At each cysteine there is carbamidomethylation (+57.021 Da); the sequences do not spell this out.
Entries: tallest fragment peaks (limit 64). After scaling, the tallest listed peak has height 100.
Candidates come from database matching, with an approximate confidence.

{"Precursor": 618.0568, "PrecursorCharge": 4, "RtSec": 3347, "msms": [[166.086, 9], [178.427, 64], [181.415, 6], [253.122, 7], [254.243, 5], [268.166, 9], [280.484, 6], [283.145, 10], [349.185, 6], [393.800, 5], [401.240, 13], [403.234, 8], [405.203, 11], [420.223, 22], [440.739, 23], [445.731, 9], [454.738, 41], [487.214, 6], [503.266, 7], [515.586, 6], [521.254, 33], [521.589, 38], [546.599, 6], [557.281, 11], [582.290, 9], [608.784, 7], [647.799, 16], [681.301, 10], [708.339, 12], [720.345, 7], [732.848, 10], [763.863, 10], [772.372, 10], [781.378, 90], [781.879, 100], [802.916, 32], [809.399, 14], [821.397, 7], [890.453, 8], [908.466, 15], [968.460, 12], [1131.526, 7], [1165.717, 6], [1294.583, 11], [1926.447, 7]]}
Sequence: SGKFTCKVPGLYYFTYHASSR
Probability correct: 99%
Not ruled out: -
PTMs: only the fixed ones
Explained intensity: 66%
Cleavages seen: 12 of 20
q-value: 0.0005
Protein match: Complement C1q subcomponent subunit B (C1QB, P02746)
Organism: Homo sapiens
Precursor neutral mass: 2468.198 Da
Marked peaks:
PGL internal 268.166
y3 349.185
b7^2+ 405.203
b4 420.223
b8-H2O^2+ 445.731
b8^2+ 454.738
b9^2+ 503.266
y13^3+ 521.254
y13^3+ iso1 521.589
y5 557.281
y10^2+ 647.799
b6 681.301
y6 720.345
y12^2+ 732.848
y13-H2O^2+ 772.372
y13^2+ 781.378
y13^2+ iso1 781.879
b7 809.399
y7 821.397
b8-H2O 890.453
b8 908.466
y8 968.460
y9 1131.526
y10 1294.583

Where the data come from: The material is from Homo sapiens. Conditions of this sample: material: synovial fluid, immunoprecipitated; clinical group: rheumatoid arthritis. Protein cleavage by trypsin. MS instrument: Orbitrap Fusion Lumos | fragmentation: HCD.